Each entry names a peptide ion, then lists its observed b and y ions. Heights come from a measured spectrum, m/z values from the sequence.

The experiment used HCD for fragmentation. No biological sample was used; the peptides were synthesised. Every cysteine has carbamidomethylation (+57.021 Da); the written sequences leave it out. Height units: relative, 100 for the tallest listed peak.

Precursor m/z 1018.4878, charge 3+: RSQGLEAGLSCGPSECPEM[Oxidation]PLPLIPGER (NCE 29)
```
175.119, 6 <y1>;
361.183, 2 <y3>;
372.199, 1 <b3>;
391.232, 5 <y7 2+>;
458.236, 100 <y4>;
542.305, 4 <b5>;
569.818, 2 <y10 2+>;
571.320, 11 <y5>;
671.347, 10 <b6>;
682.866, 11 <y12 2+>;
742.384, 8 <b7>;
762.881, 6 <y13 2+>;
781.457, 43 <y7>;
799.406, 5 <b8>;
845.370, 3 <b16 2+>;
912.490, 13 <b9>;
958.417, 2 <b18 2+>;
991.594, 32 <y9>;
999.522, 9 <b10>;
1031.935, 2 <b19 2+>;
1159.552, 8 <b11>;
1216.574, 8 <b12>;
1364.724, 10 <y12>;
1400.659, 3 <b14>;
1529.701, 7 <b15>;
1689.732, 5 <b16>
```

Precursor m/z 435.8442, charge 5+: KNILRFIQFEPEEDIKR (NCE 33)
```
152.111, 1 <y2 2+>;
175.119, 39 <y1>;
208.653, 12 <y3 2+>;
243.145, 2 <b2>;
266.166, 1 <y4 2+>;
296.159, 6 <y7 3+>;
303.214, 13 <y2>;
313.211, 4 <b5 2+>;
330.687, 2 <y5 2+>;
356.229, 3 <b3>;
386.745, 7 <b6 2+>;
395.209, 4 <y6 2+>;
416.298, 17 <y3>;
443.287, 23 <b7 2+>;
443.735, 100 <y7 2+>;
469.313, 1 <b4>;
507.316, 27 <b8 2+>;
531.325, 12 <y4>;
580.851, 7 <b9 2+>;
645.372, 1 <b10 2+>;
660.367, 22 <y5>;
702.362, 1 <y11 2+>;
789.410, 22 <y6>;
1013.625, 2 <b8>
```

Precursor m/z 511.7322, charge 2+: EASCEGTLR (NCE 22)
```
175.119, 21 <y1>;
201.087, 27 <b2>;
288.119, 7 <b3>;
288.203, 22 <y2>;
368.176, 35 <y6 2+>;
389.251, 13 <y3>;
411.692, 74 <y7 2+>;
446.272, 100 <y4>;
447.211, 7 <y8 2+>;
575.315, 65 <y5>;
735.345, 16 <y6>;
822.377, 55 <y7>
```

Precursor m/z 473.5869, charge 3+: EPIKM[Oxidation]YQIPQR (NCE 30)
```
175.119, 13 <y1>;
200.619, 13 <y3 2+>;
227.103, 1 <b2>;
257.161, 1 <y4 2+>;
303.178, 5 <y2>;
400.230, 100 <y3>;
513.314, 19 <y4>;
540.287, 4 <y8 2+>;
596.829, 1 <y9 2+>;
641.373, 3 <y5>;
778.380, 2 <b6>;
804.436, 2 <y6>;
951.472, 1 <y7>
```

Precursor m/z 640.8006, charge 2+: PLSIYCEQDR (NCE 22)
```
175.119, 10 <y1>;
211.144, 67 <b2>;
298.176, 29 <b3>;
411.260, 24 <b4>;
418.204, 7 <y3>;
535.732, 5 <y8 2+>;
547.247, 9 <y4>;
592.274, 10 <y9 2+>;
707.278, 30 <y5>;
734.354, 7 <b6>;
863.397, 5 <b7>;
870.341, 62 <y6>;
983.425, 21 <y7>;
1070.457, 100 <y8>;
1183.541, 12 <y9>
```

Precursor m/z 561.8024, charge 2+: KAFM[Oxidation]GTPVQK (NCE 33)
```
147.113, 100 <y1>;
200.139, 24 <b2>;
275.171, 55 <y2>;
276.136, 1 <b5 2+>;
326.660, 21 <b6 2+>;
347.208, 16 <b3>;
374.240, 8 <y3>;
375.186, 19 <b7 2+>;
388.702, 2 <y7 2+>;
424.720, 3 <b8 2+>;
462.236, 13 <y8 2+>;
471.293, 95 <y4>;
488.750, 2 <b9 2+>;
494.243, 6 <b4>;
551.265, 5 <b5>;
572.340, 8 <y5>;
629.362, 41 <y6>;
652.312, 77 <b6>;
749.365, 13 <b7>;
776.397, 21 <y7>;
848.433, 75 <b8>;
923.466, 31 <y8>;
976.492, 23 <b9>;
994.503, 33 <y9>
```